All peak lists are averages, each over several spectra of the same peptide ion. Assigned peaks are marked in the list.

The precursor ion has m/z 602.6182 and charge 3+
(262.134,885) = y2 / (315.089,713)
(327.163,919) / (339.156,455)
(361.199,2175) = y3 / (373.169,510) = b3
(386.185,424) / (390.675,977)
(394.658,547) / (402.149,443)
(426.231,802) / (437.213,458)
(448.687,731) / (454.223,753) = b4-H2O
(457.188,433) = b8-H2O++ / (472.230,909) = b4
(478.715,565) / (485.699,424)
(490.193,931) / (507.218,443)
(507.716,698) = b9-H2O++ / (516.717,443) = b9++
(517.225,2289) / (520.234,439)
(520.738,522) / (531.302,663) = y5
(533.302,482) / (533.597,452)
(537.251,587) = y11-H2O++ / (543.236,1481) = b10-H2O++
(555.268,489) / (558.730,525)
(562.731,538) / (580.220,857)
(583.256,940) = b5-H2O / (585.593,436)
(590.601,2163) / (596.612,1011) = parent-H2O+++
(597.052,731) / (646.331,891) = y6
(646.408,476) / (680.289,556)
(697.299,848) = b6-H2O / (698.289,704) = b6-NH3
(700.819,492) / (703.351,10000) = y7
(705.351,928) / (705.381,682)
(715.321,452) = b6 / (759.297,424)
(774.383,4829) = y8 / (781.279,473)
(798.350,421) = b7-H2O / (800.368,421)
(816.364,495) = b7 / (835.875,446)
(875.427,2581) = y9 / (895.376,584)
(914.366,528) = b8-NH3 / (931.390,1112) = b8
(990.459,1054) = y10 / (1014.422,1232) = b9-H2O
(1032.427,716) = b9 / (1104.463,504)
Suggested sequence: EDKVENTDTAGDGIVDK
Match probability: 99%
Modified residues: none
Formula: C73H120N20O33
Monoisotopic mass: 1804.8327 Da
Share of listed intensity explained: 60%
Cleavages seen: 11 of 16

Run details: Origin (species): Zea mays. The technique used to fragment the peptides was CID.